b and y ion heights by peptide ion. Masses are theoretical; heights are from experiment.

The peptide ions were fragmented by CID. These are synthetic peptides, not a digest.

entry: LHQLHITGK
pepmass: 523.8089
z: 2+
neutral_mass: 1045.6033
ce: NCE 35
peak_list:
  204.134: 6  # y2
  251.150: 59  # b2
  305.182: 19  # y3
  379.209: 22  # b3
  398.737: 2  # y7²⁺
  418.266: 9  # y4
  422.245: 6  # b7²⁺
  450.756: 7  # b8²⁺
  467.267: 67  # y8²⁺
  492.293: 35  # b4
  555.325: 17  # y5
  629.352: 13  # b5
  668.409: 31  # y6
  742.436: 20  # b6
  796.468: 100  # y7
  843.484: 9  # b7
  900.505: 7  # b8

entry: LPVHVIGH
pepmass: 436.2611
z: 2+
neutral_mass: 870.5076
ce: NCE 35
peak_list:
  156.077: 50  # y1
  211.144: 8  # b2
  213.098: 11  # y2
  281.658: 11  # y5²⁺
  310.213: 7  # b3
  326.182: 12  # y3
  330.216: 3  # b6²⁺
  331.193: 23  # y6²⁺
  358.726: 17  # b7²⁺
  379.719: 100  # y7²⁺
  425.251: 94  # y4
  447.271: 9  # b4
  546.340: 15  # b5
  562.310: 47  # y5
  659.424: 15  # b6
  661.378: 23  # y6
  716.445: 35  # b7
  758.431: 12  # y7

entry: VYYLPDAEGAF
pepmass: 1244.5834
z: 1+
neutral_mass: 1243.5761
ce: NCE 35
peak_list:
  426.202: 3  # b3
  494.225: 2  # y5
  539.286: 3  # b4
  636.339: 2  # b5
  706.304: 95  # y7
  751.366: 3  # b6
  819.388: 32  # y8
  822.403: 13  # b7
  951.446: 35  # b8
  982.452: 18  # y9
  1008.467: 12  # b9
  1079.504: 100  # b10

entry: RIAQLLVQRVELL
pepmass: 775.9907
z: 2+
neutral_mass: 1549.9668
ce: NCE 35
peak_list:
  245.186: 37  # y2
  374.229: 8  # y3
  539.846: 6  # b9²⁺
  582.372: 1  # b5
  589.380: 3  # b10²⁺
  629.398: 3  # y5
  653.901: 18  # b11²⁺
  695.456: 6  # b6
  697.940: 54  # y12²⁺
  710.443: 10  # b12²⁺
  757.457: 4  # y6
  794.525: 6  # b7
  856.525: 3  # y7
  922.583: 4  # b8
  969.609: 1  # y8
  1082.693: 1  # y9
  1177.753: 34  # b10
  1281.789: 3  # y11
  1306.795: 100  # b11
  1394.873: 3  # y12

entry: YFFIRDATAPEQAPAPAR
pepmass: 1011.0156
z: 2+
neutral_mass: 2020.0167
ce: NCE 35
peak_list:
  311.139: 5  # b2
  343.209: 2  # y3
  414.246: 5  # y4
  458.207: 7  # b3
  511.299: 18  # y5
  543.274: 2  # b9²⁺
  582.336: 11  # y6
  710.394: 43  # y7
  725.873: 7  # y14²⁺
  727.393: 30  # b5
  755.870: 5  # b13²⁺
  782.416: 9  # y15²⁺
  804.396: 2  # b14²⁺
  839.437: 16  # y8
  842.420: 80  # b6
  855.950: 5  # y16²⁺
  888.441: 2  # b16²⁺
  913.457: 18  # b7
  929.484: 9  # y17²⁺
  936.490: 75  # y9
  1014.504: 5  # b8
  1085.542: 48  # b9
  1108.575: 27  # y11
  1179.612: 100  # y12
  1182.594: 5  # b10
  1294.639: 43  # y13
  1311.637: 77  # b11
  1439.695: 18  # b12
  1510.733: 27  # b13
  1678.822: 27  # b15
  1846.912: 14  # b17

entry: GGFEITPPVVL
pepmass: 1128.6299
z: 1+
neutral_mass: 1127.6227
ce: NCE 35
peak_list:
  427.292: 2  # y4
  524.344: 100  # y5
  605.293: 4  # b6
  625.392: 16  # y6
  702.346: 2  # b7
  898.467: 31  # b9
  997.535: 74  # b10

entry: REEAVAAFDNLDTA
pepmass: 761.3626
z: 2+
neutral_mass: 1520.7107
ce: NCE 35
peak_list:
  286.151: 1  # b2
  306.130: 4  # y3
  415.194: 5  # b3
  419.214: 1  # y4
  486.231: 8  # b4
  533.257: 8  # y5
  552.259: 4  # b10²⁺
  585.299: 65  # b5
  608.801: 29  # b11²⁺
  648.284: 32  # y6
  656.336: 53  # b6
  666.315: 23  # b12²⁺
  716.839: 100  # b13²⁺
  727.373: 81  # b7
  795.352: 47  # y7
  866.389: 30  # y8
  874.442: 69  # b8
  937.426: 40  # y9
  989.469: 18  # b9
  1036.495: 8  # y10
  1103.512: 12  # b10
  1107.532: 3  # y11
  1216.596: 29  # b11
  1236.574: 3  # y12
  1331.623: 17  # b12

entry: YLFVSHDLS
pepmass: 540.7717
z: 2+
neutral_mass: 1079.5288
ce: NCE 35
peak_list:
  219.134: 2  # y2
  277.155: 32  # b2
  334.161: 1  # y3
  402.698: 4  # y7²⁺
  424.223: 15  # b3
  431.708: 4  # b7²⁺
  459.240: 2  # y8²⁺
  471.220: 4  # y4
  488.250: 33  # b8²⁺
  523.292: 12  # b4
  558.252: 19  # y5
  610.324: 1  # b5
  657.320: 23  # y6
  747.382: 3  # b6
  804.389: 100  # y7
  862.409: 11  # b7
  917.473: 3  # y8
  975.493: 21  # b8